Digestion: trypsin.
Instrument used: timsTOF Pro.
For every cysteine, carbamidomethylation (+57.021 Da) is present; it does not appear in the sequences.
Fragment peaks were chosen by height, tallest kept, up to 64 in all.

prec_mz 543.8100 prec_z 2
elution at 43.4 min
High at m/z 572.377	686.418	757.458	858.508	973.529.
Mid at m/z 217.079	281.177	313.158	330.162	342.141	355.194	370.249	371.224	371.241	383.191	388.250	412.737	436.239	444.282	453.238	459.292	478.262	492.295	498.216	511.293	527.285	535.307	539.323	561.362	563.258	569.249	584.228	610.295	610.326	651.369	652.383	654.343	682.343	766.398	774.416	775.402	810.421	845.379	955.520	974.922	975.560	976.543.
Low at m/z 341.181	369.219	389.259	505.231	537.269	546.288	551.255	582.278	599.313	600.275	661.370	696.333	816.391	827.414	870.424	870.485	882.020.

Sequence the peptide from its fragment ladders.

Converting the precursor at m/z 543.8100 (2+) to neutral mass gives 1085.605 Da.

From the C-terminus, the y series, with water plus one proton (19.018) as its origin:
y? 388.250: +369.232 = a gap (residues unknown)
y? 459.292: +71.042 = A
y? 572.377: +113.085 = L/I
y? 686.418: +114.041 = N
y? 757.458: +71.040 = A
y? 858.508: +101.050 = T
y? 973.529: +115.021 = D
The gap from the last y ion to the whole peptide (MH+) is 113.08, which corresponds to L/I

b series | from N-terminus | start H+ (1.007):
b? 330.162: +329.155 = a gap (residues unknown)
b? 827.414: +497.252 = a gap (residues unknown)
From the last b ion to the whole peptide (MH+, less water): 241.19 = possibly K + L/I

The complement of y 388.250 lies 128.04 from b 827.414: Q

So far the sequence reads LDTANLAQ(241.19 Da), with masses in place of the unread parts. Any L could be I.

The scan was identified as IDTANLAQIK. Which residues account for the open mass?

IK weighs 241.179, for the gap of 241.19.
Its calculated mass is 1085.608 Da, and the precursor gives 1085.605.

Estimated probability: 0.99
Explained peaks:
ion	m/z
int. DT	217.08
b3	330.16
y3-NH3	371.22
b4-H2O	383.19
y3	388.25
y4	459.29
y9-H2O^2+	478.26
b5-NH3	498.22
precursor-NH3^2+	535.31
y5	572.38
b6-H2O	610.33
b7-NH3	682.34
y6	686.42
y7	757.46
b8	827.41
y8	858.51
y9-H2O	955.52
y9	973.53